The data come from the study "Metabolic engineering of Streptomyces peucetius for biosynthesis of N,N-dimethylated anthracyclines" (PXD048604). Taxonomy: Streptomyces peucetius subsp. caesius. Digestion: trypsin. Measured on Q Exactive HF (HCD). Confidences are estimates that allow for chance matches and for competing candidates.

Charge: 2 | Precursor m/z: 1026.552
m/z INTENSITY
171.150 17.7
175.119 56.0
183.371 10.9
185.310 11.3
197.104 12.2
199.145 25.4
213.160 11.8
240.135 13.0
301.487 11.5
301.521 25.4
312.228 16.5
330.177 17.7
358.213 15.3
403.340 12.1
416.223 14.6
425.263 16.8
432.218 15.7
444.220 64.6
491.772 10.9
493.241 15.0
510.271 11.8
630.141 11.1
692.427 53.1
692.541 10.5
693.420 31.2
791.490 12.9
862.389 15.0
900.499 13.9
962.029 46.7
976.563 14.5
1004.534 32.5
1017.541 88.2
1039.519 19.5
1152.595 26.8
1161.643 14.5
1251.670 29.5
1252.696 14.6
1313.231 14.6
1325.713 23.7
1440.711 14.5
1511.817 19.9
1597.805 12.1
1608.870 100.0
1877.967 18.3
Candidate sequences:
  ETGRPFLVLTNNSIYTAR	90%
Elemental formula: C91H146N26O28; Bonds covered: 8 of 17; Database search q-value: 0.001; Protein: HAD-IIA family hydrolase (OGH68_12920, A0ABY6I5M6); Location: 37-54; Taxon: Streptomyces peucetius; Precursor neutral mass: 2051.089 Da; Stretches of unproven order: T2-R4, F6-L7, T10-I14, Y15-A17
Fragment annotation:
175.119: y(1)
510.271: y(4)
1039.519: y(9)
1152.595: y(10)
1251.670: y(11)
1511.817: y(13)
1608.870: y(14)
962.029: y(17)^2+
444.220: b(4)
900.499: b(8)
1877.967: b(17)
330.177: y(3)-17
493.241: y(4)-17
416.223: a(4)
1017.541: precursor-18^2+
213.160: int(LV)
358.213: int(PFL)